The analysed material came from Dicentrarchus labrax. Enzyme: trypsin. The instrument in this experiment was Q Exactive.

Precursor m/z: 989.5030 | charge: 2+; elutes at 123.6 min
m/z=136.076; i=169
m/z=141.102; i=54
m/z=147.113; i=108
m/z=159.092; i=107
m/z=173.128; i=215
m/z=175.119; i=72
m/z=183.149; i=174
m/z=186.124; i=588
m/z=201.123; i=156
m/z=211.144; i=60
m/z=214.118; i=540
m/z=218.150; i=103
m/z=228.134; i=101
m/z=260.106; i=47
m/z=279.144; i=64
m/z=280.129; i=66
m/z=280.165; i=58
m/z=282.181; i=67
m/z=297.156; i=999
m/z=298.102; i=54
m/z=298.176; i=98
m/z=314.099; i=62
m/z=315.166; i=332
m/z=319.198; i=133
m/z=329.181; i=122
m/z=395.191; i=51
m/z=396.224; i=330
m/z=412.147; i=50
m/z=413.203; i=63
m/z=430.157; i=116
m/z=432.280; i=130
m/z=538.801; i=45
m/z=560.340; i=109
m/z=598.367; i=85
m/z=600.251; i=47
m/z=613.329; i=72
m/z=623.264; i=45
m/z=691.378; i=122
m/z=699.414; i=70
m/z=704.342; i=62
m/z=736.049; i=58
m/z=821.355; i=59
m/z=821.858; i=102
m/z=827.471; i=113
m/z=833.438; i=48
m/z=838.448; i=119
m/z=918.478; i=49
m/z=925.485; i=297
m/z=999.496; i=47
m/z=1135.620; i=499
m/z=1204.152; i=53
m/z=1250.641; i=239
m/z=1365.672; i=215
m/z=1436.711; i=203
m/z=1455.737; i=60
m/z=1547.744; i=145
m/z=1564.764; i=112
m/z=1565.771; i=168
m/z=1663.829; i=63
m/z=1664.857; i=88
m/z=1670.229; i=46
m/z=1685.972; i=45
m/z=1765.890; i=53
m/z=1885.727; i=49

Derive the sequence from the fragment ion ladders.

The precursor ion (m/z 989.5030, charge 2+) has a neutral mass of 1976.991 Da.

The y series is read from the C-terminus and starts from water plus a proton (19.018):
y1 147.113: +128.095 = K
y2 218.150: +71.037 = A
y3 319.198: +101.048 = T
y4 432.280: +113.082 = L/I
y5 560.340: +128.060 = Q
y6 691.378: +131.038 = M
y7 838.448: +147.070 = F
y8 925.485: +87.037 = S
y10 1135.620: +210.135 = maybe L/I + P; order not shown
y11 1250.641: +115.021 = D
y12 1365.672: +115.031 = D
y13 1436.711: +71.039 = A
y14 1564.764: +128.053 = Q
y15 1663.829: +99.065 = V
Beyond the last y ion, up to the whole peptide (MH+): 314.17 = maybe K + W; order not shown

In the b series, reading runs from the N-terminus and begins at a proton (1.007):
b2 214.118: +213.111 = maybe G + R, or N + V; order not shown
b3 315.166: +101.048 = T
b(n) 613.329: +298.163 = residues not identified by this step

Partial sequence: [213.111]TVQADD[210.135]SFMQLTAK. I and L are not distinguished.

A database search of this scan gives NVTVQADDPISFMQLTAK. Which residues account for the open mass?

213.111 = NV (calculated 213.111)
210.135 = PI (calculated 210.137)
Peptide mass: 1976.988 Da (calculated).

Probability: 99%
Assigned peaks:
* 297.16 = b3-H2O+
* 186.12 = a2+
* 214.12 = b2+
* 1135.62 = y10+
* 315.17 = b3+
* 396.22 = b4-H2O+
* 925.49 = y8+
* 1250.64 = y11+
* 1365.67 = y12+
* 1436.71 = y13+
* 183.15 = int PI-CO
* 1565.77 = y14+ iso1
* 201.12 = y2-NH3+
* 1547.74 = y14-NH3+
* 319.20 = y3+
* 432.28 = y4+
* 691.38 = y6+
* 329.18 = int TVQ
* 838.45 = y7+
* 430.16 = int QADD
* 1564.76 = y14+
* 560.34 = y5+
* 147.11 = y1+
* 218.15 = y2+
* 228.13 = int VQ
* 298.18 = int PIS
* 613.33 = b6+
* 1663.83 = y15+
* 413.20 = int DPIS
* 704.34 = int PISFMQ
* 211.14 = int PI
* 280.17 = int PIS-H2O
* 260.11 = int MQ